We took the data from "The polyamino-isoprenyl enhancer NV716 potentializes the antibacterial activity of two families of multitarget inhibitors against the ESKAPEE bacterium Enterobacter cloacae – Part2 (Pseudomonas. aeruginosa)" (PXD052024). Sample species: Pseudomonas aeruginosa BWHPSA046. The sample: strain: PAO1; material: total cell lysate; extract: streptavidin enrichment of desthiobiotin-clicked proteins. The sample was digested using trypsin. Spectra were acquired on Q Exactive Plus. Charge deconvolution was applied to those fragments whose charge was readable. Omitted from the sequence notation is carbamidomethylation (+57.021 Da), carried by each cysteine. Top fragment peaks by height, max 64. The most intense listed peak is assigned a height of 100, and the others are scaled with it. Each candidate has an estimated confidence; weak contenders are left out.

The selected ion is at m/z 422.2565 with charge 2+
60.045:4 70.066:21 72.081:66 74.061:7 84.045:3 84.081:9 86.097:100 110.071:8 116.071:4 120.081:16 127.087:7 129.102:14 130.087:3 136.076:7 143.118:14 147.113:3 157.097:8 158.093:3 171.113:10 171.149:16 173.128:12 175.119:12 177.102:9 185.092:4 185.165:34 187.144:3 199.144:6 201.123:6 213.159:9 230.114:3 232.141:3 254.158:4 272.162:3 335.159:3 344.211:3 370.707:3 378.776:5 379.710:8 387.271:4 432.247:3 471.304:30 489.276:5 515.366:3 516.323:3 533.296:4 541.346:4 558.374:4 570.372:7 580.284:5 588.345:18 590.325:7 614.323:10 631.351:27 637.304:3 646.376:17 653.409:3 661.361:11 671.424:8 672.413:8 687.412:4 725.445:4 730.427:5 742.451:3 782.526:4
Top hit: IVDIK[+43.0058]GR
Match probability: 75%
Measured neutral mass: 842.498 Da
What each peak is: 175.119 -> y1+; 232.141 -> y2+; 516.323 -> y4+; 631.351 -> y5+; 730.427 -> y6+; 213.159 -> b2+; 158.093 -> y1-NH3+; 614.323 -> y5-NH3+; 185.165 -> a2+; 72.081 -> V immonium; 86.097 -> L/I immonium